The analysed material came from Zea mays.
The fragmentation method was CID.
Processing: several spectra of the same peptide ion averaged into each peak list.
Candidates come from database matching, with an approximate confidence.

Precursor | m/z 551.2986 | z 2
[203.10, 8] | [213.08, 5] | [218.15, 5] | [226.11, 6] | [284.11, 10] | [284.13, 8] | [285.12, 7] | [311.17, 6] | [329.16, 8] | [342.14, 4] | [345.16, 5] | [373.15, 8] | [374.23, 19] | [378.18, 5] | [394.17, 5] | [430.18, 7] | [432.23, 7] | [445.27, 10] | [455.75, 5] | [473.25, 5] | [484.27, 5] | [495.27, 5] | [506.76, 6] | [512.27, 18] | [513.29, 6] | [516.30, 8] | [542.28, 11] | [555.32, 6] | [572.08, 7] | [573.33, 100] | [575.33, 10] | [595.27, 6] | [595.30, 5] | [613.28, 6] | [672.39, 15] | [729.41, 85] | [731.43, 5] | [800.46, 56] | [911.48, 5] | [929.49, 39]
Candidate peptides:
* ATEAGVGAAGVAK 99%
PTMs: none | Elemental formula: C46H80N14O17 | Theoretical neutral mass: 1100.5826 Da | Matched intensity: 69% | Order taken from the database: A1-T2, G10-V11, A12-K13
Peak identities:
| m/z | ion |
|---|---|
| 218.15 | y2 |
| 374.23 | y4 |
| 445.27 | y5 |
| 516.30 | y6 |
| 573.33 | y7 |
| 672.39 | y8 |
| 729.41 | y9 |
| 800.46 | y10 |
| 929.49 | y11 |
| 430.18 | b5 |
| 911.48 | y11-H2O |
| 506.76 | y12-H2O(2+) |
| 284.11 | b3-H2O |
| 542.28 | prec-H2O(2+) |